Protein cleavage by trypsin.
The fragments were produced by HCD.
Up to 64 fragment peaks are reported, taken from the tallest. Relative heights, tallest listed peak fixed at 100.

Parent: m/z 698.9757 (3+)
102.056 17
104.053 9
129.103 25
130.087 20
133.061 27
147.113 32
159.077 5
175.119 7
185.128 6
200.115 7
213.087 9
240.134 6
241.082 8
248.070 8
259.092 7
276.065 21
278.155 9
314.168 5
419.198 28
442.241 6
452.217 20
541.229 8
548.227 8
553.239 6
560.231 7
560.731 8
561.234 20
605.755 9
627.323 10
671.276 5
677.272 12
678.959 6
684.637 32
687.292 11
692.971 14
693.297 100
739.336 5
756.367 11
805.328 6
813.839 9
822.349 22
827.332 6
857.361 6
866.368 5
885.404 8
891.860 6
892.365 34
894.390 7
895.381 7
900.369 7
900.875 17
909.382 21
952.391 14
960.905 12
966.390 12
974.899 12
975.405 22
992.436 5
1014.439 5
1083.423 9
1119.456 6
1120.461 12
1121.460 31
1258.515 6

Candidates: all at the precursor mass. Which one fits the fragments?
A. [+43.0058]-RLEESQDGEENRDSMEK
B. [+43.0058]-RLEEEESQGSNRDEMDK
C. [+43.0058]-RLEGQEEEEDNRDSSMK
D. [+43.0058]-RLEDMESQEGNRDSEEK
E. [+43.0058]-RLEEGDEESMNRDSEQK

Candidate C: [+43.0058]-RLEGQEEEEDNRDSSMK. b and y ion matches: 6 for A, 6 for B, 19 for C, 6 for D and 6 for E.

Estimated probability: 99%
Fragment matches:
147.113,y1
278.155,y2
452.217,y4
419.198,y7++
541.229,y9++
605.755,y10++
827.332,y14++
891.860,y15++
200.115,b1
442.241,b3
627.323,b5
314.168,b5++
756.367,b6
885.404,b7
1014.439,b8
1258.515,b10
822.349,b13++
909.382,b15++
974.899,b16++
129.103,y1-H2O
130.087,y1-NH3
739.336,b6-NH3
813.839,b13-NH3++
857.361,b14-NH3++
900.369,b15-H2O++
900.875,b15-NH3++
966.390,b16-NH3++
692.971,parent-H2O+++
693.297,parent-NH3+++
241.082,int(EE-H2O)
259.092,int(EE)
102.056,imm E
104.053,imm M
975.405,b16++ isotope